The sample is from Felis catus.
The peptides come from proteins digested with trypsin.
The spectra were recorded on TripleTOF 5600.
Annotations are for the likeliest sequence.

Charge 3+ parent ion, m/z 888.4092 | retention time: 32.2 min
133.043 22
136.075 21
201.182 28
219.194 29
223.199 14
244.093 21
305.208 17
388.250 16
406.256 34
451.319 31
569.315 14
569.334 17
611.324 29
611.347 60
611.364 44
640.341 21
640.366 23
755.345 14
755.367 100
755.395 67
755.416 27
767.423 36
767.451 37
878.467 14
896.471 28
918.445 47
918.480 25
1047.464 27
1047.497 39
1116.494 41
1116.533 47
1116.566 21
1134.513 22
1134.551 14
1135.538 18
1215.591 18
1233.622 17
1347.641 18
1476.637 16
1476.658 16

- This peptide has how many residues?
  Peptide length = 17 residues.

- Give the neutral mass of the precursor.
  It comes to 2662.206 Da, via (m/z − 1.00728) × 3.

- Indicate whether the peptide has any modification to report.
  Yes, this peptide carries an iTRAQ 8-plex tag on the N-terminus, carbamidomethylation on C11, carbamidomethylation on C16 and an iTRAQ 8-plex tag on K17.

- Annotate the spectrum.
  133.043 is imm C(cam), 136.075 is imm Y, 244.093 is internal NE, 406.256 is b1, 451.319 is y1, 569.315 is b2, 611.347 is y2, 640.366 is b3, 755.395 is b4, 767.451 is y4, 878.467 is y5-18, 896.471 is y5, 918.445 is b5, 1047.497 is b6, 1116.533 is b7-18, 1134.513 is b7, 1215.591 is b8-18, 1347.641 is b9, 1476.658 is b10

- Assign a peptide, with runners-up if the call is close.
  (itraq8)-TYADYESVNEC(cam)MEGVC(cam)K(itraq8)
Confidence in the match: 0.99

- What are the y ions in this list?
  y1, y2, y4 and y5.